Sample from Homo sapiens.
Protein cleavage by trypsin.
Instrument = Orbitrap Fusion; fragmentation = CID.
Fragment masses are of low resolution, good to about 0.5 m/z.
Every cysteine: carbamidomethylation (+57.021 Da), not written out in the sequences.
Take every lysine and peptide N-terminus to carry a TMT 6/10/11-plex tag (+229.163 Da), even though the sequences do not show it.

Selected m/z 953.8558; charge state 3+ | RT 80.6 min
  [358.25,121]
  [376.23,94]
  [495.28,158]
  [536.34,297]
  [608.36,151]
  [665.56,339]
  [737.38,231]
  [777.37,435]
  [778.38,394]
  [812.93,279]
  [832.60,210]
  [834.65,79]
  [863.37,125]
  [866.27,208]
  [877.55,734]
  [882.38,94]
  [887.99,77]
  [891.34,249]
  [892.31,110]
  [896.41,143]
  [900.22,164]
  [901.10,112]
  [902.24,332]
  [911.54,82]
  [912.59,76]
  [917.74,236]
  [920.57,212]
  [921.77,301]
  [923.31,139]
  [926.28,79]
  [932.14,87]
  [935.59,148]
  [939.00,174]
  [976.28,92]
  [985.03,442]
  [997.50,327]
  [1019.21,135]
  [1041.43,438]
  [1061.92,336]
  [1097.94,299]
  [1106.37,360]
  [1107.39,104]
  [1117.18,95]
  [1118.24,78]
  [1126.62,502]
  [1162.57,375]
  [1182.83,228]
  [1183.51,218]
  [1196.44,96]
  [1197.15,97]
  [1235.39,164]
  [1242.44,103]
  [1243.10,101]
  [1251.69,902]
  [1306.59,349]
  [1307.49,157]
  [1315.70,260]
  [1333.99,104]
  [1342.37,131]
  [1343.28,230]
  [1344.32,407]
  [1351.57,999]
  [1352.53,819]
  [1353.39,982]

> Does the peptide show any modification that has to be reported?
No reportable modification.

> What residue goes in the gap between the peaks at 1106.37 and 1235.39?
Observed 129.02, residue mass 129.04, matched to glutamate (E).

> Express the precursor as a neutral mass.
2858.546 Da, from (m/z − 1.00728) × 3.

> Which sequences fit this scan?
QHLEETTQKAESQLLECK
P(correct): 99%

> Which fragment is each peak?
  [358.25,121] b1 or y1-H2O
  [376.23,94] y1
  [495.28,158] b2
  [536.34,297] y2
  [608.36,151] b3
  [665.56,339] y13+++ or y3
  [737.38,231] b4
  [777.37,435] b9++
  [778.38,394] unassigned
  [812.93,279] b10++
  [832.60,210] y10++
  [834.65,79] y17+++
  [863.37,125] unassigned
  [866.27,208] b5
  [877.55,734] b11++
  [882.38,94] unassigned
  [887.99,77] unassigned
  [891.34,249] y5
  [892.31,110] y5 13C
  [896.41,143] y11++
  [900.22,164] unassigned
  [901.10,112] unassigned
  [902.24,332] unassigned
  [911.54,82] unassigned
  [912.59,76] unassigned
  [917.74,236] unassigned
  [920.57,212] unassigned
  [921.77,301] unassigned
  [923.31,139] unassigned
  [926.28,79] unassigned
  [932.14,87] unassigned
  [935.59,148] unassigned
  [939.00,174] unassigned
  [976.28,92] unassigned
  [985.03,442] b13++
  [997.50,327] y13++
  [1019.21,135] unassigned
  [1041.43,438] b14++
  [1061.92,336] y14++
  [1097.94,299] b15++
  [1106.37,360] y7
  [1107.39,104] y7 13C
  [1117.18,95] unassigned
  [1118.24,78] unassigned
  [1126.62,502] y15++
  [1162.57,375] b16++
  [1182.83,228] unassigned
  [1183.51,218] y16++
  [1196.44,96] b8
  [1197.15,97] unassigned
  [1235.39,164] y8
  [1242.44,103] unassigned
  [1243.10,101] unassigned
  [1251.69,902] y17++
  [1306.59,349] y9
  [1307.49,157] y9 13C
  [1315.70,260] unassigned
  [1333.99,104] unassigned
  [1342.37,131] unassigned
  [1343.28,230] unassigned
  [1344.32,407] unassigned
  [1351.57,999] unassigned
  [1352.53,819] unassigned
  [1353.39,982] unassigned

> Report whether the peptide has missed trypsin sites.
missed=1; after K9.

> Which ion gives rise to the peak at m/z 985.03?
Peak at m/z 985.03, assigned b13++: the first 13 residues (QHLEETTQKAESQ), charge 2+.

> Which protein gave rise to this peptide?
Nucleoprotein TPR (TPR, P12270), residues 1111 to 1128.

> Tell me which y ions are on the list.
y1, y2, y5, y7, y8, y9, y10, y11, y13, y14, y15, y16 and y17.